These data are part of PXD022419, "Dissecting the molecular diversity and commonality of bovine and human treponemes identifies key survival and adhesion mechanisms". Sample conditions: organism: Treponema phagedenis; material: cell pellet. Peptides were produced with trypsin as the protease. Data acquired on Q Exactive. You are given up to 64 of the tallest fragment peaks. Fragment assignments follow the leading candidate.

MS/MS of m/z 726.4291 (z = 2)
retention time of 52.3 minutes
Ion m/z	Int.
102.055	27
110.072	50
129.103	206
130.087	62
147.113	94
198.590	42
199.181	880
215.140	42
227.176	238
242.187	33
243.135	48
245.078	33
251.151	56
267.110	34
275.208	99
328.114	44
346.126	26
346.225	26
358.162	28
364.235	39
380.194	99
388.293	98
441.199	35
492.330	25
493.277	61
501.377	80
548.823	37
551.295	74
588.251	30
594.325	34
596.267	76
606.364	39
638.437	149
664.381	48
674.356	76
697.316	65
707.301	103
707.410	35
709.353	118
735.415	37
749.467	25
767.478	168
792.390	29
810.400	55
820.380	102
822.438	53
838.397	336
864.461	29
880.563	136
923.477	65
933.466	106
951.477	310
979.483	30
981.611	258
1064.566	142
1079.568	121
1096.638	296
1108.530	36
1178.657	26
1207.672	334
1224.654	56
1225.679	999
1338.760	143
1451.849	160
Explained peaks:
y1	147.113
y2	275.208
y3	388.293
y4	501.377
y5	638.437
y6	767.478
y7	880.563
y8	981.611
y9	1096.638
y9^2	548.823
y10	1225.679
y11	1338.760
b2	227.176
b8	951.477
b9	1064.566
y1-18	129.103
y1-17	130.087
y6-18	749.467
y10-18	1207.672
b8-18	933.466
a2	199.181
parent	1451.849
int(TL)	215.140
int(LK)	242.187
int(IE)	243.135
int(ED)	245.078
int(HI)	251.151
int(EH)	267.110
int(EDT-18)	328.114
int(EDT)	346.126
int(IED)	358.162
int(HIL)	364.235
int(LEH)	380.194
int(HILK)	492.330
int(LEHI)	493.277
imm E	102.055
imm H	110.072
Candidates, best first:
- LIEDTLEHILKK - almost certain, 99%
Calculated mass: 1450.8395 Da; Error: +2.8 ppm; Source protein: Arginine deiminase (arcA, A0AAE6IX00); Position in protein: 312-323; Precursor neutral mass: 1450.844 Da; Order not shown by the fragments: none
Apparently also in the isolation window: VTNDSVAANEAEDEALFQTR (3+, m/z 727.34): y4 551.295, y5 664.381, y6 735.415, y7 864.461, y8 979.483, y9 1108.530